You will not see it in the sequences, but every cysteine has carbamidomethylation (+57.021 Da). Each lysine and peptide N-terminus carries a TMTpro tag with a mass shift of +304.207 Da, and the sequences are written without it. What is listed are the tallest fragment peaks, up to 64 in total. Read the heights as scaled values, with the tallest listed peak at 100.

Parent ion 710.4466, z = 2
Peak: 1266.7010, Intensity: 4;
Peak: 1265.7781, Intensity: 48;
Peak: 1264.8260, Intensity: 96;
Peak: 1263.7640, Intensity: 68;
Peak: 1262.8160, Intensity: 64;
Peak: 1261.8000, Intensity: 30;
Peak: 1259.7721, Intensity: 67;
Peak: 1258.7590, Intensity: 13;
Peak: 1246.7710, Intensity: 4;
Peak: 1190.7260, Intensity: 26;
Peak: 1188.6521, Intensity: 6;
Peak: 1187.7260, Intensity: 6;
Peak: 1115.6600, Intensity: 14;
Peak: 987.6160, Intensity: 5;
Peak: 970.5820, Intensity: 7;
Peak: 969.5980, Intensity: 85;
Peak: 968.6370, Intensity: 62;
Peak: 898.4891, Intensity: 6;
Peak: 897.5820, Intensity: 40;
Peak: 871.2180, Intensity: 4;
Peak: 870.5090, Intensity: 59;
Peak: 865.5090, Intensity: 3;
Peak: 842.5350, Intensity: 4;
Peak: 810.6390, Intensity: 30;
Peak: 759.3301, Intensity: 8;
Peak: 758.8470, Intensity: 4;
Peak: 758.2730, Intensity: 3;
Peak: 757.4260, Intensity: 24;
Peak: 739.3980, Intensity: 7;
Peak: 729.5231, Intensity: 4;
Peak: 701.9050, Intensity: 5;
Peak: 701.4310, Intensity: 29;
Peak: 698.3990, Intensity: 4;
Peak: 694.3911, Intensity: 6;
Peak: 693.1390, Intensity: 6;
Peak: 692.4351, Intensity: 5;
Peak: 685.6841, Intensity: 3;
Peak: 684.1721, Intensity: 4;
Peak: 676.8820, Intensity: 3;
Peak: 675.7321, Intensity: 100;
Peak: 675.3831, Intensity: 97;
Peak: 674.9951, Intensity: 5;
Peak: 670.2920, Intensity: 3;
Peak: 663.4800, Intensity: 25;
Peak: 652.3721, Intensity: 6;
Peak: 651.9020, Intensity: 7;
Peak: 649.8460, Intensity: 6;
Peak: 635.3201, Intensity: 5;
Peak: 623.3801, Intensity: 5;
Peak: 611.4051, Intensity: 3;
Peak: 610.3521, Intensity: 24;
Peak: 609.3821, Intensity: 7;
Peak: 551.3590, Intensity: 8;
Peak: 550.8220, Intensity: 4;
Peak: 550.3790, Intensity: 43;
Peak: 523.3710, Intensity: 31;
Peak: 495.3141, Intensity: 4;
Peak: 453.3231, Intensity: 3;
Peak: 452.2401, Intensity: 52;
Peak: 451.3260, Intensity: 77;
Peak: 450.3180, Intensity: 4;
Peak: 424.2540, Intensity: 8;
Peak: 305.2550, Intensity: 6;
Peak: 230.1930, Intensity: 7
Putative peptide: FASFLVK
ID confidence: very strong
Modifications: only the fixed ones | Formula: C57[13C]14H112N10[15N]4O15 | Theoretical neutral mass: 1418.8783 Da | Precursor error: +0.3 ppm | Matched intensity: 34% | Bond coverage: 6 of 6 | Source protein: Beta-lactamase (KY5_4029c, A0A291QC29) | Taxon: Streptomyces formicae | Precursor neutral mass: 1418.879 Da | Order not shown by the fragments: none
Fragment matches:
ion	m/z
y(1)	451.3260
a(2)	495.3141
y(2)	550.3790
b(3)	610.3521
y(3)	663.4800
precursor-H2O²⁺	701.4310
b(4)-H2O	739.3980
b(4)	757.4260
b(5)	870.5090
y(5)	897.5820
y(6)	968.6370
b(6)	969.5980

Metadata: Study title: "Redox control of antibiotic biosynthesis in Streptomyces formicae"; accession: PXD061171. Sample from Streptomyces formicae. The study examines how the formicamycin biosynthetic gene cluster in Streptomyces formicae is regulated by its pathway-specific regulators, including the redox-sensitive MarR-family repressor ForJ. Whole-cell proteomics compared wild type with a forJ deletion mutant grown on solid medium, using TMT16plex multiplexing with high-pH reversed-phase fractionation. Sample conditions: material: whole-cell biomass; medium: SFM agar; time: 5 days growth. Peptides were produced with trypsin as the protease. Which instrument and fragmentation? Orbitrap Eclipse and CID.